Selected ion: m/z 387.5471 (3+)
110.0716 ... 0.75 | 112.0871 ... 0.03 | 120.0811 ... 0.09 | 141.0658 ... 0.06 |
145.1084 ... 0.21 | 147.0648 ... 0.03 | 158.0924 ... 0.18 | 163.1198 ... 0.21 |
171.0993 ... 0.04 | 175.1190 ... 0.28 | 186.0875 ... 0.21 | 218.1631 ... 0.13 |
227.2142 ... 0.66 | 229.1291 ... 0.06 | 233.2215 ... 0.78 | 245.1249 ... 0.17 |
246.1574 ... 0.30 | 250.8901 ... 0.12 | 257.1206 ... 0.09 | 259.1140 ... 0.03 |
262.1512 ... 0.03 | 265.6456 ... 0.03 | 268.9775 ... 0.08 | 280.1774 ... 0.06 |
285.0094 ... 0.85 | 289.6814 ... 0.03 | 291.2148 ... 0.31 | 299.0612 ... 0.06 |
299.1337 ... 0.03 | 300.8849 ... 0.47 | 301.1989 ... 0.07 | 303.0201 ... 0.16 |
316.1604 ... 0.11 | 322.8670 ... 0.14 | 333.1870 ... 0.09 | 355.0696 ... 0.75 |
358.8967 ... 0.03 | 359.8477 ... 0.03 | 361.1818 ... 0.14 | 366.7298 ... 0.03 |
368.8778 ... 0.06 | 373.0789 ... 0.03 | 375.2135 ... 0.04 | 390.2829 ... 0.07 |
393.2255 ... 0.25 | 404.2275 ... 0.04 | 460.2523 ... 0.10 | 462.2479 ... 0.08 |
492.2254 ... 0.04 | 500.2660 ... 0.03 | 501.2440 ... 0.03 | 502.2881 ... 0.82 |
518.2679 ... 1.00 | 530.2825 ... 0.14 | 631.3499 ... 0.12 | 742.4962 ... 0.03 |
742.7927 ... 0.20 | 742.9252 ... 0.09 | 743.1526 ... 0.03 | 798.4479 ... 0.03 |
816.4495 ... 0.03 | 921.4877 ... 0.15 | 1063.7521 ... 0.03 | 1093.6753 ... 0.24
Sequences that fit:
- (itraq4)-TFHIGGAASR (high, 99%)
PTMs: an iTRAQ 4-plex tag on the N-terminus
Chemical formula: C48[13C]3H81N16[15N]O14
Precursor error: -2.2 ppm
Matched intensity: 44%
Bond coverage: 8 of 9
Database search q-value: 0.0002
Protein match: DNA-directed RNA polymerase subunit beta' (rpoC, Q5F5R6)
Species: Neisseria gonorrhoeae
Order taken from the database: none
Peak labels:
y1+: 175.1190
y2+: 262.1512
y3+: 333.1870
y4+: 404.2275
y6+: 518.2679
y7+: 631.3499
b1+: 246.1574
b2+: 393.2255
b3+: 530.2825
b3++: 265.6456
y1-NH3+: 158.0924
y2-NH3+: 245.1249
y3-NH3+: 316.1604
y6-NH3+: 501.2440
b2-H2O+: 375.2135
a1+: 218.1631
a3+: 502.2881
int GGA: 186.0875
Imm-H: 110.0716
Imm-R-NH3: 112.0871
Imm-F: 120.0811
whole tag: 145.1084

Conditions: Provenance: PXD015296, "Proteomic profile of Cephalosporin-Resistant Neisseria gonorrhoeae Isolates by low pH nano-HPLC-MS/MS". Organism(s): Neisseria gonorrhoeae. Cells grown 20 h on GC agar, lysed in urea/SDS with sonication, reduced, alkylated, acetone-precipitated, trypsin-digested, iTRAQ 4plex labelled and pooled; high-pH RP fractionation into 12 fractions; nano-LC C18 on Q Exactive. Proteolysis: trypsin. Instrument used: Q Exactive.